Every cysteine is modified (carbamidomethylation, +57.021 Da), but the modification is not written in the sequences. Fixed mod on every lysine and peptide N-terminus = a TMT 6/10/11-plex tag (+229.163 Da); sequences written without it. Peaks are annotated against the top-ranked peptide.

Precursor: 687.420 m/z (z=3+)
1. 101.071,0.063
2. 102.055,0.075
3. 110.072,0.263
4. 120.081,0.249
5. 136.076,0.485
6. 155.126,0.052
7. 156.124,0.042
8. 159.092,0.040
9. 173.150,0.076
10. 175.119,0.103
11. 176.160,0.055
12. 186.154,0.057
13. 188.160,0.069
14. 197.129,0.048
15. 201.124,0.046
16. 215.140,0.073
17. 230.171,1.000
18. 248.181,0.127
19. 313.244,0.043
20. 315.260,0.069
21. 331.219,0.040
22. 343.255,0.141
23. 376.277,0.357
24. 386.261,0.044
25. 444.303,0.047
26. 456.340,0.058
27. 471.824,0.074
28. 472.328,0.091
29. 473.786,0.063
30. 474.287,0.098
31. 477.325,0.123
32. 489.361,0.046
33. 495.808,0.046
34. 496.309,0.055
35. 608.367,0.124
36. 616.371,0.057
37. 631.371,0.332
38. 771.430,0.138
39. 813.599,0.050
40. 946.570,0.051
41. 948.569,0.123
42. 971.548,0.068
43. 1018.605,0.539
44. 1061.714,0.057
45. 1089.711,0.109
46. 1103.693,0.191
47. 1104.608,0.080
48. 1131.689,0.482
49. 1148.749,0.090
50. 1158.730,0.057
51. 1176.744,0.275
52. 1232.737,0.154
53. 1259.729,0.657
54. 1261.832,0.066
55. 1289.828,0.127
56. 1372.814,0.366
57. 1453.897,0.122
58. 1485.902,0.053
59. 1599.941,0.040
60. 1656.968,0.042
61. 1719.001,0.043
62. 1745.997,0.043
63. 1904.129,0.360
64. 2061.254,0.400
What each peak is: 376.277: y1 +K, 477.325: y2 +T, 608.367: y3 +M, 771.430: y4 +Y, 971.548: y6 +SI, 343.255: b1 +L, 456.340: b2 +I, 813.599: b3 +K, 471.824: b4++ +E, 1089.711: b5 +F, 1176.744: b6 +S, 1289.828: b7 +I, 1158.730: b6-H2O, 315.260: a1, 1061.714: a5, 1148.749: a6, 1261.832: a7, 102.055: imm. E, 120.081: imm. F, 136.076: imm. Y, 230.171: whole tag
Peptide matches:
1. LIKEFSIYMTK, firm
Modified residues: only the fixed ones | Matched intensity: 39% | Backbone bonds with an ion: 10 of 10 | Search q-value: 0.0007 | From protein: Aspartate aminotransferase, mitochondrial (GOT2, P00505) | Position in protein: 394-404 | Protein's organism: Homo sapiens | Stretches of unproven order: none

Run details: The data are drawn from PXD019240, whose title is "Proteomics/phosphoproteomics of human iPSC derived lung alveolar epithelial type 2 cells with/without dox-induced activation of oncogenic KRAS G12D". This one is from Homo sapiens. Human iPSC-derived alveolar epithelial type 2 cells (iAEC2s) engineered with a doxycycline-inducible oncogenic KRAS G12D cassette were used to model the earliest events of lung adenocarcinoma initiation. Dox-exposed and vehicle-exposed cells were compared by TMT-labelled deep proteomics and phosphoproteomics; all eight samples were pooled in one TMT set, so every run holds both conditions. Experimental condition: strain: iPSC line with NKX2-1 GFP and SFTPC tdTomato reporters; material: iPSC-derived alveolar epithelial type 2 cells; genotype: doxycycline-inducible KRAS G12D in AAVS1; extract: whole proteome; tmt mix: doxycycline vs vehicle. enzyme=trypsin. Recorded on Q Exactive HF-X. The software merged each recognised isotope cluster into one peak at charge 1.